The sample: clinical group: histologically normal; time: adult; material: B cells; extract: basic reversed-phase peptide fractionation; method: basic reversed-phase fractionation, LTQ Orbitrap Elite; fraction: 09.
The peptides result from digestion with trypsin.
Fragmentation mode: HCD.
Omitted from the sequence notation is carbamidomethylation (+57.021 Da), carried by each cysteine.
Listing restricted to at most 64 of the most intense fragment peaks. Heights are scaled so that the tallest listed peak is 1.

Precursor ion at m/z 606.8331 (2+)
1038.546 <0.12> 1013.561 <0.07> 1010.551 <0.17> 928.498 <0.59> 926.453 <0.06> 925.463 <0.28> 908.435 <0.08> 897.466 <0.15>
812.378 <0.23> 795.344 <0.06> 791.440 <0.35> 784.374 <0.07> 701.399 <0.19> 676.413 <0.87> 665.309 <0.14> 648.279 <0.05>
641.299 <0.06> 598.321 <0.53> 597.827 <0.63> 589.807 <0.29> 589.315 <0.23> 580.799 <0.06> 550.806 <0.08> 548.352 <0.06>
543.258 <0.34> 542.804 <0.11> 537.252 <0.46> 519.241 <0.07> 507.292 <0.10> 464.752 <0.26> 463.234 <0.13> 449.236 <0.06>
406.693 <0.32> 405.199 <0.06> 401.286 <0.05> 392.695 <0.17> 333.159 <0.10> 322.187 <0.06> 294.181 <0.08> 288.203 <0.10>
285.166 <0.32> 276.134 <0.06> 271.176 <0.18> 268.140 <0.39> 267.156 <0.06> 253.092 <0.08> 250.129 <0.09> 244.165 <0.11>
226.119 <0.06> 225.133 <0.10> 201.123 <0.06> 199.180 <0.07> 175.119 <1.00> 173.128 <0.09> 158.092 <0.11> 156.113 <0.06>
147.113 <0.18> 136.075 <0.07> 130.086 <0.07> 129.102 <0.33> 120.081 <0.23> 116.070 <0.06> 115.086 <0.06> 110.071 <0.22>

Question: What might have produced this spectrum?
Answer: QRHDGAFLIR
ID confidence: firm, 99%

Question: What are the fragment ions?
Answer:
110.071,Imm-H
120.081,Imm-F
158.092,y1-NH3
175.119,y1
253.092,HD internal
267.156,b2-H2O
268.140,b2-NH3
271.176,y2-NH3
276.134,GAF internal
285.166,b2
288.203,y2
333.159,b6(2+)
401.286,y3
405.199,b3-NH3
406.693,b7(2+)
463.234,b8(2+)
464.752,y8(2+)
519.241,b4-H2O
537.252,b4
542.804,y9(2+)
548.352,y4
597.827,precursor-H2O(2+)
598.321,precursor-NH3(2+)
648.279,b6-NH3
665.309,b6
676.413,y6
791.440,y7
795.344,b7-NH3
812.378,b7
897.466,a8
908.435,b8-NH3
925.463,b8
928.498,y8
1010.551,a9
1038.546,b9

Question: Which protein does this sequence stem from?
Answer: Growth factor receptor-bound protein 2 (GRB2, P62993), residues 77 to 86.

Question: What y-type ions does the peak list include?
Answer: y1, y2, y3, y4, y6, y7, y8 and y9.